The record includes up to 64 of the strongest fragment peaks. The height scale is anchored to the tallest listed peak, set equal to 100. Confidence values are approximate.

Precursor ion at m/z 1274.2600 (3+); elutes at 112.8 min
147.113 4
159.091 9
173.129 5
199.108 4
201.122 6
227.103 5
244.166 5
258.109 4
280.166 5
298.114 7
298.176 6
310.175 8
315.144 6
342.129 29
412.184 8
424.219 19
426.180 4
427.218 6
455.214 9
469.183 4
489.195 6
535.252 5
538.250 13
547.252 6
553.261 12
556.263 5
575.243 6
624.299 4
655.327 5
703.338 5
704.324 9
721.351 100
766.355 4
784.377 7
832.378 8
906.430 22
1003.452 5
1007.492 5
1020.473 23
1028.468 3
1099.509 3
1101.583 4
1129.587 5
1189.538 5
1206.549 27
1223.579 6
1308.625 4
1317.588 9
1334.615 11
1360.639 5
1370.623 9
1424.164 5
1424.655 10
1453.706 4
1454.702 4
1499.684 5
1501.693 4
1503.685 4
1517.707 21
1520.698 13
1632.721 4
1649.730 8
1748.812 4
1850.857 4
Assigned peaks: y(1) at 147.113; y(2) at 310.175; y(3) at 424.219; y(4) at 553.261; y(5) at 624.299; y(6) at 721.351; y(8) at 906.430; y(9) at 1020.473; y(10) at 1206.549; y(11) at 1334.615; y(12) at 1520.698; y(13) at 1649.730; y(14) at 1748.812; b(9) at 1007.492; b(11) at 1223.579; b(12) at 1370.623; b(13) at 1517.707; y(4)-H2O at 535.252; y(6)-H2O at 703.338; y(6)-NH3 at 704.324; y(7)-NH3 at 832.378; y(9)-NH3 at 1003.452; y(10)-NH3 at 1189.538; y(11)-NH3 at 1317.588; y(12)-NH3 at 1503.685; y(13)-NH3 at 1632.721; b(2)-NH3 at 227.103; b(13)-CH4SO at 1453.706; b(13)-H2O at 1499.684; b(18)-NH3++ at 1028.468; internal SL-CO at 173.129; internal SL at 201.122; internal WQ at 315.144; internal PED at 342.129; internal PAEN at 412.184; internal PEDI at 455.214; internal FPED at 489.195; internal PEDIT at 556.263; internal PAENY at 575.243; internal PEDITV at 655.327; W immonium at 159.091; b(13)-CH4SO iso1 at 1454.702
Sequence: DKVSLTCM(+15.99)ITDFFPEDITVEWQWNGQPAENYK, probability 99%
Modified residues: oxidation on M8; Chemical formula: C172H250N40O55S2; Calculated mass: 3819.7437 Da; Error: +3.8 ppm; Backbone bonds with an ion: 17 of 31; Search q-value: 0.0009; Observed mass: 3819.758 Da

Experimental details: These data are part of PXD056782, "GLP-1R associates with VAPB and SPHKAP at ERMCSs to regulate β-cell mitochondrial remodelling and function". This one is from Rattus norvegicus. The study asks how the activated GLP-1 receptor in pancreatic beta cells links to mitochondrial remodelling. Anti-FLAG co-immunoprecipitates from rat INS-1 832/3 cells stably expressing SNAP/FLAG-tagged human GLP-1R were analysed by label-free LC-MS/MS to define receptor interactors under vehicle versus brief agonist stimulation. For digestion, trypsin was used. Precursors were fragmented using HCD; instrument: Q Exactive.